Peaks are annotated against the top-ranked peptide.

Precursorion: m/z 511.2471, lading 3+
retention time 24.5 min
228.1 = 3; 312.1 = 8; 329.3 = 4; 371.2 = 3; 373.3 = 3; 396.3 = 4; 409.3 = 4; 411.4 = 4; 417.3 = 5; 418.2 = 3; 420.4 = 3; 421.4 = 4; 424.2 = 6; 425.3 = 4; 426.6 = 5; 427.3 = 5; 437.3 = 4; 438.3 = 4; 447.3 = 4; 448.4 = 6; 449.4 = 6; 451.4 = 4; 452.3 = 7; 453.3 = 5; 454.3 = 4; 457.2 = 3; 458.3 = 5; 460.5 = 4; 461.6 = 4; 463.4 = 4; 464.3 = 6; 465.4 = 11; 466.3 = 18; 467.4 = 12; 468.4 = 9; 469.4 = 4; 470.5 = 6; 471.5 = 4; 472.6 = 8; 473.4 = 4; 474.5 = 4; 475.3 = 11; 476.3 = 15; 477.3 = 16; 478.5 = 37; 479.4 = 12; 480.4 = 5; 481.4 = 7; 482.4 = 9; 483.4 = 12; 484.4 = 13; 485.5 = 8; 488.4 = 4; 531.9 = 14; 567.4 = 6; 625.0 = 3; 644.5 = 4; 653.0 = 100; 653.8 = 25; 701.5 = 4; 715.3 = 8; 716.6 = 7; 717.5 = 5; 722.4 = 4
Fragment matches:
y5: 715.3
y7^2+: 483.4
y8^2+: 531.9
y11^2+: 653.0
y12^3+: 478.5
b2: 228.1
Potential peptides: {"VKGNAPLHC(+57.02)C(+57.02)GYR": "99%"}
Mods: carbamidomethylation on C9 and carbamidomethylation on C10; Monoisotopic mass: 1530.7184 Da; Precursor mass error: +0.7 ppm; Matched intensity: 32%; Bonds covered: 5 of 12; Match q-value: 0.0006

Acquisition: Organism: Trypanosoma cruzi Dm28c. Experimental condition: strain: Dm28c; treatment: pull-down bait TcSub2. Enzymatic digestion was performed using trypsin. MS used: LTQ Orbitrap XL ETD. Fragments were measured at unit resolution, so match them within 0.5 m/z.